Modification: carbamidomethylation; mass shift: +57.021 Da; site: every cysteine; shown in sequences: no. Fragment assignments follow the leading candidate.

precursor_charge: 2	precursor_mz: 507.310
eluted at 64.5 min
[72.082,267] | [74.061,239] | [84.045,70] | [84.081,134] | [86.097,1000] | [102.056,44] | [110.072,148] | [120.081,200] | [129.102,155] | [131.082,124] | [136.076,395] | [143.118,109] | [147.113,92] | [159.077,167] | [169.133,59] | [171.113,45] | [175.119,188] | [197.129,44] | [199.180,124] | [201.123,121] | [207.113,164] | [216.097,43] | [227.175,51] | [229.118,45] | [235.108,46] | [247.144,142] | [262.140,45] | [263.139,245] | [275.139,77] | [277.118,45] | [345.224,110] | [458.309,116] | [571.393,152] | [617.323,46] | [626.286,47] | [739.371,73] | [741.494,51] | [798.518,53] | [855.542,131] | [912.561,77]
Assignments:
175.119 y1 +R
345.224 y3 +GL
458.309 y4 +L
571.393 y5 +L
741.494 y7 +GL
798.518 y8 +G
855.542 y9 +G
912.561 y10 +G
159.077 b2 +TG
216.097 b3 +G
74.061 a1
131.082 a2
143.118 int GL-28
171.113 int GL
199.180 int LL-28
227.175 int LL
86.097 Imm-L/I
Match: TGGGGLLLGLR
ID confidence: 0.99
Elemental formula: C44H80N14O13
Calculated monoisotopic mass: 1012.6029 Da
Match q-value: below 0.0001
Source protein: Uncharacterized protein (MXAN_4448, Q1D404)
Location: 213-223
Measured neutral mass: 1012.605 Da
Order not fixed by the main ion series: G5-L6, G9-L10

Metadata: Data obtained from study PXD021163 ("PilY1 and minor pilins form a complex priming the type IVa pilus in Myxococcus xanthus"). Source organism: Myxococcus xanthus DK 1622. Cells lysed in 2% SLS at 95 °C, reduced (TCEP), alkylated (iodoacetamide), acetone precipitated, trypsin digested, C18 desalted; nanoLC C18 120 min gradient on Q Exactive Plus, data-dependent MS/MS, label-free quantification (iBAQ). Experimental condition: strain: DK1622 derivative. Cleavage enzyme: trypsin.